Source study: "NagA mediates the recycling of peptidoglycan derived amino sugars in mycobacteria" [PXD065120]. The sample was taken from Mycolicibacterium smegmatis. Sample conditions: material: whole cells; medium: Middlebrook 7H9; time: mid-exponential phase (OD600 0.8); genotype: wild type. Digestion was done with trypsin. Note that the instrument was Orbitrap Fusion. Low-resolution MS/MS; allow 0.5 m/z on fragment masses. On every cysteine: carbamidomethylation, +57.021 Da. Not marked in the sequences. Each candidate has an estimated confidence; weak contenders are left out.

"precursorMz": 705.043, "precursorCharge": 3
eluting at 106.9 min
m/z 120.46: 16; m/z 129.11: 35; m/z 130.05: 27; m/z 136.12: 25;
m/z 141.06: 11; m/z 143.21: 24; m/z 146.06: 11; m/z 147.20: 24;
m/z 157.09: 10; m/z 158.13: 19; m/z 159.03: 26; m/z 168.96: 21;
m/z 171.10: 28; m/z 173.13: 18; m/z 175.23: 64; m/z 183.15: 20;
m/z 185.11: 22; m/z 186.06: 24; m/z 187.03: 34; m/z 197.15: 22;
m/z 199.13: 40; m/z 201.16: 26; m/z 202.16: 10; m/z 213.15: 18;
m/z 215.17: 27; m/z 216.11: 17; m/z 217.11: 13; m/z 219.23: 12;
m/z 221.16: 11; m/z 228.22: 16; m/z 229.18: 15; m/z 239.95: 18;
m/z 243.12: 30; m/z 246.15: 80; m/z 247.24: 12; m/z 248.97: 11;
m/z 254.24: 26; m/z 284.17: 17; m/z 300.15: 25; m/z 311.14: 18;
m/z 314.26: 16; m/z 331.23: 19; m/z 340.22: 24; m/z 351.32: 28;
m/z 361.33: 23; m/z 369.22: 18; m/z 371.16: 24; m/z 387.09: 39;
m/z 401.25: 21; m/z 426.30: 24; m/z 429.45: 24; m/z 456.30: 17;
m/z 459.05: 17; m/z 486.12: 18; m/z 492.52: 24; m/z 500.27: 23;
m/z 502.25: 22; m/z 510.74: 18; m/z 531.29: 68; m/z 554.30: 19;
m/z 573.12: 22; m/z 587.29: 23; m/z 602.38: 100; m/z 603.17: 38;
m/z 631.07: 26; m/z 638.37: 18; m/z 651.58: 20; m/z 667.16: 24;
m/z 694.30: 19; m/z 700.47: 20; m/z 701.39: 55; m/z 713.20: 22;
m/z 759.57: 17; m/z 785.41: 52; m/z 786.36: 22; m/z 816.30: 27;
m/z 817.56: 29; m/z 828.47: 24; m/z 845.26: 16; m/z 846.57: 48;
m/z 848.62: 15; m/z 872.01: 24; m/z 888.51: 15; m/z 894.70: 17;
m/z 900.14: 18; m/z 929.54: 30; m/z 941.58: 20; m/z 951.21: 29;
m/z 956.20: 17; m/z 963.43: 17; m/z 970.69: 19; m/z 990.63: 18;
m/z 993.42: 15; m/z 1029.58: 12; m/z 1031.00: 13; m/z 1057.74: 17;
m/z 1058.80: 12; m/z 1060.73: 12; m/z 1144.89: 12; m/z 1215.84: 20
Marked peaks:
mz,ion
157.09,y1-H2O
158.13,y1-NH3
175.23,y1
199.13,b2
246.15,y2
300.15,b3
351.32,y7++
361.33,y3
456.30,y4-H2O
531.29,y5
602.38,y6
701.39,y7
785.41,b8
786.36,b8 13C
929.54,y9
Call: VVTDALADIASGADLVAGLDAR
Confidence: firm, 99%
Runners-up: none
Modifications: none; Elemental formula: C90H153N25O33; Calculated mass: 2112.1063 Da; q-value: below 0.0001; Protein's organism: Mycolicibacterium smegmatis; Observed mass: 2112.107 Da